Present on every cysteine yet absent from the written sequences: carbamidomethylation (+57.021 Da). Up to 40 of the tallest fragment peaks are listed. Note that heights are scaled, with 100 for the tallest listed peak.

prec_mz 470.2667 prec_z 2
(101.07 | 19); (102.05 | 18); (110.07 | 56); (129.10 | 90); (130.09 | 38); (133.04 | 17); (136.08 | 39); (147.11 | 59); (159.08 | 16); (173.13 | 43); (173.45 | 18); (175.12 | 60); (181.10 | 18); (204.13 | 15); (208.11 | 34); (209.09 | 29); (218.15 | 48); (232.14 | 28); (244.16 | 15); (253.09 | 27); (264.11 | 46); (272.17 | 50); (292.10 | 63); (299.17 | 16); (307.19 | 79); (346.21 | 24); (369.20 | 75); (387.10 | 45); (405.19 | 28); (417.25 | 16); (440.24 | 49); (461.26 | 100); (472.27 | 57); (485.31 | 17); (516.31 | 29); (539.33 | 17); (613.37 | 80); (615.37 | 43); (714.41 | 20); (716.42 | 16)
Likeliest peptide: QPTPGIQAK - near certain, 99%
Modified residues: none | Elemental formula: C41H70N12O13 | Theoretical neutral mass: 938.5185 Da | Explained intensity: 43% | Backbone bonds with an ion: 6 of 8 | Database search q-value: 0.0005 | From protein: Uncharacterized oxidoreductase YghA (yghA, P0AG85) | Species: Escherichia coli | Observed mass: 938.519 Da | Stretches of unproven order: Q1-P2, G5-I6
Identified fragments: precursor-H2O++ at 461.26; y1-H2O at 129.10; y6 at 613.37; y6++ at 307.19; y1 at 147.11; y2 at 218.15; y1-NH3 at 130.09; b2-H2O at 208.11; y5 at 516.31; b2-NH3 at 209.09; y3 at 346.21; y7 at 714.41; a1 at 101.07; a3 at 299.17

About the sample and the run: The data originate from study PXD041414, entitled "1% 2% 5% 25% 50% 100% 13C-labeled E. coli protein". Organism(s): Escherichia coli. The enzyme used for digestion was trypsin. Setup: Orbitrap Fusion, HCD.